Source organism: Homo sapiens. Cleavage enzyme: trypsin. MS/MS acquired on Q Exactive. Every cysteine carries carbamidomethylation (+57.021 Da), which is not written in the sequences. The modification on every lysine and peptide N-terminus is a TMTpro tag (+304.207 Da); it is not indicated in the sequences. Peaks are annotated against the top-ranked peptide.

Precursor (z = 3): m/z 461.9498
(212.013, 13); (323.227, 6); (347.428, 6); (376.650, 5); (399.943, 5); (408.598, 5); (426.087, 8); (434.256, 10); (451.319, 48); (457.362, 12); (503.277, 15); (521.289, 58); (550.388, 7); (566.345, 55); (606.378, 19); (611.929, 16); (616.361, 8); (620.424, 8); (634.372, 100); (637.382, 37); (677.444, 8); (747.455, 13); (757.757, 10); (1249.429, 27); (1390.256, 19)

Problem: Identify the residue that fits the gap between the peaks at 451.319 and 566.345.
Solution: Gap 115.026: aspartate (D), residue mass 115.027.

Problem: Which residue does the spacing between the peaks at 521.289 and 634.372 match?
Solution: Gap: 113.083 | Match: leucine or isoleucine (L/I) | Residue mass: 113.084

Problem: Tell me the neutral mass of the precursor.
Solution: Mass (neutral) 1382.828 Da, computed as (m/z − 1.00728) × 3.

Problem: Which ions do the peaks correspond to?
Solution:
434.256 b1
451.319 y1
503.277 b2-H2O
521.289 b2
566.345 y2
606.378 a3
616.361 b3-H2O
634.372 b3
637.382 y3
747.455 b4

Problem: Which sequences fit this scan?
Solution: ESLIADK
Match confidence: 95%

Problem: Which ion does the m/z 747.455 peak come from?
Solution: The peak at m/z 747.455 is b4: the first 4 residues (ESLI), charge 1+.

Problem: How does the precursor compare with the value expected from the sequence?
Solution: +0.7 ppm, based on a calculated m/z of 461.9495.

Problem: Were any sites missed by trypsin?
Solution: Missed cleavages: none.

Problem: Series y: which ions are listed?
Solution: y1, y2 and y3.